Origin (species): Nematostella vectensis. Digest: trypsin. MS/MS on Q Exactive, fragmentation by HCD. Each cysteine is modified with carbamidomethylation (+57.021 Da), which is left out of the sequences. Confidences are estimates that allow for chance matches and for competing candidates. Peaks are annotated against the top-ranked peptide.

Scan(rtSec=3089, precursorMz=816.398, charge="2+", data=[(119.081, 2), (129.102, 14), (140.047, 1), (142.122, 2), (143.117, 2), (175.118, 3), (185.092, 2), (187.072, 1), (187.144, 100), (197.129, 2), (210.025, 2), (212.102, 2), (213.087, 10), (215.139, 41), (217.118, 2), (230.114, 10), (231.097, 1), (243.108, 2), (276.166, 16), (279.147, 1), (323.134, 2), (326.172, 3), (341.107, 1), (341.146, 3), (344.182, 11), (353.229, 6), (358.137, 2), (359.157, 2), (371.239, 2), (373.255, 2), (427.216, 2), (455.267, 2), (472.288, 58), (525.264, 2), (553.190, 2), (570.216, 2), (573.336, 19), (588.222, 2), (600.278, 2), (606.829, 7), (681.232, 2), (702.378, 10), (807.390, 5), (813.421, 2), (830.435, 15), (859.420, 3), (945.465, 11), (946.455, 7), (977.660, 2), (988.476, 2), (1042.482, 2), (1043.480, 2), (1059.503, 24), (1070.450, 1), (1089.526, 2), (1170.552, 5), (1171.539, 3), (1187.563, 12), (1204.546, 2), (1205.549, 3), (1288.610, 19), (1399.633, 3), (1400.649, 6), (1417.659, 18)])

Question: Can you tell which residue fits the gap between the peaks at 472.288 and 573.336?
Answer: Subtraction gives 101.048, which matches the residue mass of threonine (T) (101.048).

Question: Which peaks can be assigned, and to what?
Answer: 276.166 (y2), 472.288 (y4), 573.336 (y5), 702.378 (y6), 830.435 (y7), 945.465 (y8), 1059.503 (y9), 1187.563 (y10), 1288.610 (y11), 1417.659 (y12), 215.139 (b2), 344.182 (b3), 1042.482 (y9-NH3), 1399.633 (y12-H2O), 197.129 (b2-H2O), 326.172 (b3-H2O), 427.216 (b4-H2O), 187.144 (a2), 807.390 (prec-H2O 2+), 212.102 (int TQ-H2O), 213.087 (int ET-H2O), 230.114 (int TQ), 231.097 (int ET), 243.108 (int QN), 341.146 (int ETQ-H2O), 353.229 (int PVR), 358.137 (int QND), 359.157 (int ETQ), 1043.480 (y9-NH3 M+1)

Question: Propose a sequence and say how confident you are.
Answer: TIETQNDQETPVRT
Match probability: 0.99
Other contenders: -

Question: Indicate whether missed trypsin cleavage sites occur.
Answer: 1 missed: after R13.

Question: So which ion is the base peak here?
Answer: The peak at m/z 187.144 belongs to a2, i.e. the first 2 residues (TI), charge 1+, minus CO.

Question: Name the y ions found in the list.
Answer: y2, y4, y5, y6, y7, y8, y9, y10, y11 and y12.

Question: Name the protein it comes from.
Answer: Neuroglian (NEMVEDRAFT_v1g240518, A7RT95), residues 937 to 950.